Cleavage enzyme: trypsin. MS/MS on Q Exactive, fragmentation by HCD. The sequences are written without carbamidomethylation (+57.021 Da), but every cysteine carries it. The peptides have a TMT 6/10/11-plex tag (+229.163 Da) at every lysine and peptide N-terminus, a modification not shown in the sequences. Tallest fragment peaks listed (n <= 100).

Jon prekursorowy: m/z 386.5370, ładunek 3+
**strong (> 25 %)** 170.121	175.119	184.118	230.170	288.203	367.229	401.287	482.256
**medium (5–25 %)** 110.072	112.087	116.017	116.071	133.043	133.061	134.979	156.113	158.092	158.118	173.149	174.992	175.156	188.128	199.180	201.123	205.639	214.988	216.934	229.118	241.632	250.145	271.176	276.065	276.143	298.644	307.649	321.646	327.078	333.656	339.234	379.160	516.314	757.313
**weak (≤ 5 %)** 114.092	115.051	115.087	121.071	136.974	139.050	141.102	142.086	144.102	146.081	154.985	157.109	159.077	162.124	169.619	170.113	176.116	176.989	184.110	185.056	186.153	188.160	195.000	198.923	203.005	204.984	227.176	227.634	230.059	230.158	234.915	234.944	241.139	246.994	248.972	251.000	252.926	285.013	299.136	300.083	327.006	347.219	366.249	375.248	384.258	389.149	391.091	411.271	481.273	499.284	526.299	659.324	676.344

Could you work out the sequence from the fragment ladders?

With m/z 386.5370 and charge 3+, the precursor has a neutral mass of 1156.589 Da.

y ions: C-terminus first, starting mass water plus a proton (19.018):
y1 175.119: +156.101 = R
y2 288.203: +113.084 = L/I
y3 401.287: +113.084 = L/I
y4 516.314: +115.027 = D
y5 676.344: +160.030 = C(+57.02)
Beyond the last y ion, up to the whole peptide (MH+): 481.25 = maybe D + H, after taking off the terminal +229.16; order not shown

b fragments, read from the N-terminus, starting with one proton (1.007):
b1 367.229: +366.222 = H with the terminal +229.16
b2 482.256: +115.027 = D
b4 757.313: +275.057 = maybe C(+57.02) + D; order not shown
Remainder from the last b ion to MH+ minus water: 382.27 = a stretch of undetermined residues

Matched peptide: HDCDLLR. Calculated mass: 1156.586 Da. Note that the steps do not separate L from I.

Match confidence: near certain
Fragment matches: 175.12 y1 +R; 288.20 y2 +L; 401.29 y3 +L; 516.31 y4 +D; 676.34 y5 +C; 367.23 b1 +H; 184.12 b1²⁺; 482.26 b2 +D; 241.63 b2²⁺; 321.65 b3²⁺ +C; 757.31 b4 +D; 379.16 b4²⁺; 157.11 y1-H2O; 158.09 y1-NH3; 271.18 y2-NH3; 384.26 y3-NH3; 499.28 y4-NH3; 250.15 y4-NH3²⁺; 659.32 y5-NH3; 339.23 a1; 199.18 internal-LL-CO; 201.12 internal-DL-CO; 227.18 internal-LL; 229.12 internal-DL; 276.07 internal-DC; 389.15 internal-CDL; 391.09 internal-DCD; 110.07 imm. H; 112.09 imm. R-NH3; 133.04 imm. C(cam); 230.17 tag ion